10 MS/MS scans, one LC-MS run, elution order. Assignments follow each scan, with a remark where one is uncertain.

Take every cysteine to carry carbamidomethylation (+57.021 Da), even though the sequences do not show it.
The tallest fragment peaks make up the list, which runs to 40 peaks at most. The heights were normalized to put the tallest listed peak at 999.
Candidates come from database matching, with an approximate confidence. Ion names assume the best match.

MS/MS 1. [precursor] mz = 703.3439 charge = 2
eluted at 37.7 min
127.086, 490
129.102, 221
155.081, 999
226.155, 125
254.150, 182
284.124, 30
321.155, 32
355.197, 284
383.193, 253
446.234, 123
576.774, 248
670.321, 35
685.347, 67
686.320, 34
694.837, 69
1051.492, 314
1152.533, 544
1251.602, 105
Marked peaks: 155.081 -> b2 | 1152.533 -> y11 | 127.086 -> a2 | 1051.492 -> y10 | 355.197 -> b4 | 576.774 -> y11++ | 129.102 -> y1-H2O | 254.150 -> b3 | 226.155 -> a3 | 446.234 -> y4 | 1251.602 -> y12 | 694.837 -> parent-NH3++ | 670.321 -> y6
Suggested sequence: GPVTGN(-17.03)NISHANNK
Chance of being right: 0.20
Next best: GPVTGNN(-17.03)ISHANNK 0.20
Measured neutral mass: 1404.673 Da

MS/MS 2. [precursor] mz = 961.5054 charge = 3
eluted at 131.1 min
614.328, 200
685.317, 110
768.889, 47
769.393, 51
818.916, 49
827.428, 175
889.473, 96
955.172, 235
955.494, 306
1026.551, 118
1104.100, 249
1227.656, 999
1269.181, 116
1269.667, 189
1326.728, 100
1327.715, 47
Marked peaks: 1227.656 -> y12 | 1104.100 -> y21++ | 955.172 -> parent-NH3+++ | 614.328 -> y12++ | 827.428 -> b15++ | 1269.181 -> y24++ | 1326.728 -> y13 | 769.393 -> b14-NH3++ | 818.916 -> b15-NH3++ | 768.889 -> b14-H2O++
Suggested sequence: NTKDNTPAVIHYSIVPGDKVEVDVAAK with an M+2 precursor
Chance of being right: 0.50
Measured neutral mass: 2881.494 Da (M+2 peak)

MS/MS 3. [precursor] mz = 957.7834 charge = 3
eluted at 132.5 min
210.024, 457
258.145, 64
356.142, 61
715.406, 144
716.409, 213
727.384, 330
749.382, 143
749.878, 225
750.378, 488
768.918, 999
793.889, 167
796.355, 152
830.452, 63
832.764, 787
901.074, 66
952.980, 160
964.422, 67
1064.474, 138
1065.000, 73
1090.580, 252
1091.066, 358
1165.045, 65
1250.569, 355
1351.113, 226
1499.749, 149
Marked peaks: 1250.569 -> y23++ | 796.355 -> y14++ | 964.422 -> y17++ | 258.145 -> b3
Suggested sequence: AVSLGDAESLAQHPASMTHSSYTPQER with an M+1 precursor
Chance of being right: 0.55
Measured neutral mass: 2870.328 Da (M+1 peak)

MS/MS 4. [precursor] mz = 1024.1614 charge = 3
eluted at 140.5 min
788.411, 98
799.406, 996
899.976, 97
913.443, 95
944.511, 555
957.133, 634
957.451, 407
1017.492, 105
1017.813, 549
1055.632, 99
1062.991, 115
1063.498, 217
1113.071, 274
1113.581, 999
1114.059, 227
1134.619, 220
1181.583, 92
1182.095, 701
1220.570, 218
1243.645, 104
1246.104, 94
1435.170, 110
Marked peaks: 1113.581 -> y20++ 13C | 799.406 -> y14++ | 1182.095 -> y21++ 13C | 944.511 -> y8 | 1017.813 -> parent-NH3+++ | 1113.071 -> y20++ | 1063.498 -> b19++ 13C | 1062.991 -> b19++ | 1017.492 -> parent-H2O+++ | 1246.104 -> y22++ | 1181.583 -> y21++
Suggested sequence: SIMDMEHGEQISIPGRDIDEPVLHHGR with an M+2 precursor
Chance of being right: 0.60
Measured neutral mass: 3069.462 Da (M+2 peak)

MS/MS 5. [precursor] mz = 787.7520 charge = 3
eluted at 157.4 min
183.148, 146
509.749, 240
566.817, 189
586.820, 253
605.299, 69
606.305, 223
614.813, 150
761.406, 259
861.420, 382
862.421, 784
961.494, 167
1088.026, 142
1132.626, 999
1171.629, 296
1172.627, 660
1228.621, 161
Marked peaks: 1132.626 -> y9 | 761.406 -> b8 | 509.749 -> b10++ | 606.305 -> b12-NH3++ | 566.817 -> y9++ | 1228.621 -> b12 | 614.813 -> b12++
Suggested sequence: KGGPGHVQPCPIPKLEELFEK with an M+1 precursor
Chance of being right: 0.60
Measured neutral mass: 2360.234 Da (M+1 peak)

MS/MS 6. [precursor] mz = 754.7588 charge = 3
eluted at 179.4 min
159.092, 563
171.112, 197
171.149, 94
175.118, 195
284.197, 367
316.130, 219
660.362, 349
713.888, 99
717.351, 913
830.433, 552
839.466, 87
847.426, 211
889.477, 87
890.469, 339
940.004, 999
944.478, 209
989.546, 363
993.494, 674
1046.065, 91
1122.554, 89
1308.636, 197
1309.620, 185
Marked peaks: 940.004 -> y17++ | 830.433 -> y15-NH3++ | 284.197 -> b3 | 989.546 -> y18++ | 660.362 -> y6 | 171.112 -> b2 | 175.118 -> y1 | 713.888 -> y13++ | 1046.065 -> y19++ | 889.477 -> y16++
Suggested sequence: VALVTTHLPLRDVADAITAER with an M+1 precursor
Chance of being right: 0.90
Explained intensity: 47%
Species: Pseudomonas putida
Measured neutral mass: 2261.255 Da (M+1 peak)

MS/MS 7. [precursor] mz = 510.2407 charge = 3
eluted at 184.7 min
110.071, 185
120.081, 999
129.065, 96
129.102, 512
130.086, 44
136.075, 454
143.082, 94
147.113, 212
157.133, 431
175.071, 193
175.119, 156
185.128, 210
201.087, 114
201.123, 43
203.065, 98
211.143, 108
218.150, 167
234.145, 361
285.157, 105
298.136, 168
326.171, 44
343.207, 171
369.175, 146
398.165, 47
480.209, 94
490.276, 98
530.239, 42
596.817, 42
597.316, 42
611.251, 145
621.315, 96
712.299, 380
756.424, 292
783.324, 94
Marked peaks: 129.102 -> y1-H2O | 712.299 -> y6 | 234.145 -> y2 | 147.113 -> y1 | 175.071 -> a2 | 298.136 -> b3-H2O | 611.251 -> y5 | 203.065 -> b2 | 480.209 -> y4 | 783.324 -> y7 | 130.086 -> y1-NH3
Suggested sequence: DSLSTQLATMMDSK with an M+1 precursor
Chance of being right: 0.99
Explained intensity: 35%
Species: Pseudomonas putida
Measured neutral mass: 1527.700 Da (M+1 peak)

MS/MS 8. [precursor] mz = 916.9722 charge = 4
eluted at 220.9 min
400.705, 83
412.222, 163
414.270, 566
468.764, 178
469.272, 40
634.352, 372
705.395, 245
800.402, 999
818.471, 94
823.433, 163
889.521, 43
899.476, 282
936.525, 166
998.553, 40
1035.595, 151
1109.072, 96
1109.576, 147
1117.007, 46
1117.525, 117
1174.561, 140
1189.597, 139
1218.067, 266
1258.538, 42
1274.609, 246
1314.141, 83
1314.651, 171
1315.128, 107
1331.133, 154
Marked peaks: 414.270 -> y4 | 634.352 -> y6 | 705.395 -> y7 | 468.764 -> b9++ | 1314.651 -> y25++ 13C | 936.525 -> b9 | 412.222 -> b8++ | 823.433 -> b8 | 1035.595 -> b10 | 1109.576 -> y22++ 13C | 1109.072 -> y22++ | 818.471 -> y8 | 1314.141 -> y25++ | 889.521 -> y9
Suggested sequence: LAGRAPEQLVSYCGSGVTACHNLFALALAGYPLGK with an M+3 precursor
Chance of being right: 0.85
Explained intensity: 49%
Species: Pseudomonas putida
Measured neutral mass: 3663.860 Da (M+3 peak)

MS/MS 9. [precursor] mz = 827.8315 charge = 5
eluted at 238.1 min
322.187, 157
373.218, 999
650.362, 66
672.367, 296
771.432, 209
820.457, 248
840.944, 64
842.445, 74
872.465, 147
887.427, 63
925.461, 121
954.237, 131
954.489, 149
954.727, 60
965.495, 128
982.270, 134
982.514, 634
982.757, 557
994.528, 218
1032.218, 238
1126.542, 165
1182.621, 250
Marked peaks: 373.218 -> y3 | 672.367 -> y6 | 771.432 -> y7 | 322.187 -> b3 | 840.944 -> y16++ | 887.427 -> b8
Suggested sequence: AHLTDSYVLLKDGEAWLFGSHITPLTTASTHVIADPTR with an M+1 precursor
Chance of being right: 0.60
Measured neutral mass: 4134.121 Da (M+1 peak)

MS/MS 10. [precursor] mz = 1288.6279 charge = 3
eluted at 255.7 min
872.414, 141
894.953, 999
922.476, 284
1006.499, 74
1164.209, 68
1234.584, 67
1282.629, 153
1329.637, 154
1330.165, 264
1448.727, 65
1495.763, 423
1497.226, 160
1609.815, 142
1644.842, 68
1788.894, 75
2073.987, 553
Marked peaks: 894.953 -> y16++ | 1495.763 -> y27++ | 1282.629 -> parent-NH3+++ | 1609.815 -> y29++ | 1788.894 -> y16 | 1006.499 -> y9 | 1234.584 -> y11 | 1448.727 -> y13
Suggested sequence: TGQASEADIGCMLGSLLVRDPKDTLEVFGGDDLNLR with an M+1 precursor
Chance of being right: 0.25
Next best: TGQASEANIGCMLGSLLVRDPKDTLEVFGGDDLNLR with an M+2 precursor 0.20; TGQASEAN(+0.98)IGCMLGSLLVRDPKDTLEVFGGDDLNLR with an M+1 precursor 0.10
Measured neutral mass: 3862.862 Da (M+1 peak)

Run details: The sample derives from Pseudomonas putida KT2440. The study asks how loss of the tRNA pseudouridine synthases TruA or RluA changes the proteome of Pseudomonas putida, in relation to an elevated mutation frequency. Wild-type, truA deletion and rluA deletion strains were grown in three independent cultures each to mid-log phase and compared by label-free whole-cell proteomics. Recorded for this sample: strain: PaW85 (KT2440 isogenic); material: whole cells; genotype: wild type; medium: M9 glucose + casamino acids; time: mid-log phase. Digestion was done with trypsin. Recorded on LTQ Orbitrap XL.